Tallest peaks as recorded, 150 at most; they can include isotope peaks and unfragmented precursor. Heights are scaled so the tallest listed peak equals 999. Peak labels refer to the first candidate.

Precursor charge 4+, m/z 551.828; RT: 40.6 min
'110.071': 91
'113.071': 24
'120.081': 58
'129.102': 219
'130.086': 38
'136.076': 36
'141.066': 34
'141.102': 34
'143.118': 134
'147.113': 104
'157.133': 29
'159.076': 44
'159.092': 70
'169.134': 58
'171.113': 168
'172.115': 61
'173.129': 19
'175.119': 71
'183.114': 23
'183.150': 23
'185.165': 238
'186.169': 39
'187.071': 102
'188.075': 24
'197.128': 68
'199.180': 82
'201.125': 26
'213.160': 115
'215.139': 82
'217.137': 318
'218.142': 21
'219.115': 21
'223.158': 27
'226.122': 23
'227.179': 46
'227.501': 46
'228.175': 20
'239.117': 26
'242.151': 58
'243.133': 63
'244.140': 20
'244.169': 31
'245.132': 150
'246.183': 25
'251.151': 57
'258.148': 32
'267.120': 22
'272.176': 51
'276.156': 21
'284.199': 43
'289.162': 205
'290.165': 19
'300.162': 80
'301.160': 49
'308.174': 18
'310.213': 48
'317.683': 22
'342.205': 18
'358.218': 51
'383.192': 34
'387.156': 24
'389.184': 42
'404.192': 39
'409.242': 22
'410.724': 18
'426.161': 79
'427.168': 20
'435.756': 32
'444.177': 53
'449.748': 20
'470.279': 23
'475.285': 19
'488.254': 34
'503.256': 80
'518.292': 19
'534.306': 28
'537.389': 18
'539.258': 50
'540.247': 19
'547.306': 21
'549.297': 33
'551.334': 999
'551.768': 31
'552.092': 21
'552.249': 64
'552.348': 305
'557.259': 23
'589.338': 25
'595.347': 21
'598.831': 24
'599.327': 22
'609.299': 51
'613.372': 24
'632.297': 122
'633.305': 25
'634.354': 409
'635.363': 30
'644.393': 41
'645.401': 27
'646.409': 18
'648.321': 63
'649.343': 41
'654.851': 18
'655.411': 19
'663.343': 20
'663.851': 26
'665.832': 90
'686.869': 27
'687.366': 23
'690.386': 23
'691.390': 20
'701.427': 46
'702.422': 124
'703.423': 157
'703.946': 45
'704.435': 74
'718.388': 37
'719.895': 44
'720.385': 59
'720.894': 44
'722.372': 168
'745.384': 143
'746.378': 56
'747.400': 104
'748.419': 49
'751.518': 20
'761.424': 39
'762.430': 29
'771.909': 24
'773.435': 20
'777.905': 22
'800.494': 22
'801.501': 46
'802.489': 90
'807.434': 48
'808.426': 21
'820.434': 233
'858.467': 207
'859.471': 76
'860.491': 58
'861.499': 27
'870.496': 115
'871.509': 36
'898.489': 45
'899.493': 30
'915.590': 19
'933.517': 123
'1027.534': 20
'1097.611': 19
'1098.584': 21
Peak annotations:
113.071	a(2)
129.102	y(1)-H2O
130.086	y(1)-NH3
141.066	b(2)
147.113	y(1)
258.148	y(2)-H2O
276.156	y(2)
426.161	b(5)-H2O
427.168	b(5)-H2O M+1
435.756	y(8)++
444.177	b(5)
539.258	b(6)-H2O
557.259	b(6)
595.347	b(12)-NH3++
644.393	y(6)
645.401	y(6) M+1
646.409	y(6) M+2
655.411	y(12)++
703.946	y(13)++
773.435	y(7)
870.496	y(8)
Sequence: [Delta:H(2)C(2)]-GGSDTLIKPVLVKPEGVLVEK (prob. 35%) or something else (prob. 65%)
Measured neutral mass: 2203.283 Da

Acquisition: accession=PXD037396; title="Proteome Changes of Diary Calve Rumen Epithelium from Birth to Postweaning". Material from Bos taurus was analysed. The study follows how the rumen epithelium of dairy calves changes in protein make-up from birth to after weaning. Male Holstein calves were sampled at day 0, 30, 60 and 90 of age, five per age. Their rumen epithelium was profiled by label-free shotgun proteomics. Sample conditions: strain: Holstein; material: rumen epithelium. Protease for the digest: trypsin. Instrument: Q Exactive HF, HCD.